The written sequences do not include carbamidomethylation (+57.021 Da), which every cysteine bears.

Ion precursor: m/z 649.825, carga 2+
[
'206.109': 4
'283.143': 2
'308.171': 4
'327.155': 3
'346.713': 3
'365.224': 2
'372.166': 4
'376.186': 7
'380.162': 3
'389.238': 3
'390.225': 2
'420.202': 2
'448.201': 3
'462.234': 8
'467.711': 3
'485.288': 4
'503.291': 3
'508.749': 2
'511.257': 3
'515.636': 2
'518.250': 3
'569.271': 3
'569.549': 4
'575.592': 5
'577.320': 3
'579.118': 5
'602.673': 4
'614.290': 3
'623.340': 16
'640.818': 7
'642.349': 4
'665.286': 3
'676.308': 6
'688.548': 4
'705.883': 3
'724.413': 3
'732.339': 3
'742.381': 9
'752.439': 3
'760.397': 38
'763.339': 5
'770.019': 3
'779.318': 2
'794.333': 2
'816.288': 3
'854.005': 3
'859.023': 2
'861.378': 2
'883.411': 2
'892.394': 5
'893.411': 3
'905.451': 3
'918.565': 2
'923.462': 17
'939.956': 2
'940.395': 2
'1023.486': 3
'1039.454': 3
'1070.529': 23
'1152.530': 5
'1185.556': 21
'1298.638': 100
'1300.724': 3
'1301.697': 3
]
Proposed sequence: LDFYHSFLEK (near certain)
Monoisotopic mass: 1297.6343 Da
Share of listed intensity explained: 67%
Bonds covered: 9 of 9
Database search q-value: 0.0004
Precursor neutral mass: 1297.635 Da
Termini: one end was not made by the enzyme
Order taken from the database: none
Interpreted peaks: [(389.238, "y3"), (623.340, "y5"), (760.397, "y6"), (923.462, "y7"), (462.234, "y7++"), (1070.529, "y8"), (1185.556, "y9"), (376.186, "b3"), (676.308, "b5"), (763.339, "b6"), (1023.486, "b8"), (1152.530, "b9"), (742.381, "y6-H2O"), (905.451, "y7-H2O"), (892.394, "b7-H2O"), (640.818, "prec-H2O++"), (1298.638, "prec"), (372.166, "int(HSF)")]

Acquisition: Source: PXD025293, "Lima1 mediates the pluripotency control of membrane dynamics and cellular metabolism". Sample from Mus musculus. Conditions of this sample: treatment: proximity-dependent biotinylation of Lima1 interactors; extract: anti-biotin antibody enrichment of biotinylated peptides. The digesting enzyme was trypsin. For these measurements the instrument was timsTOF Pro. Fragment m/z values are singly charged equivalents where a charge could be assigned, and as recorded otherwise.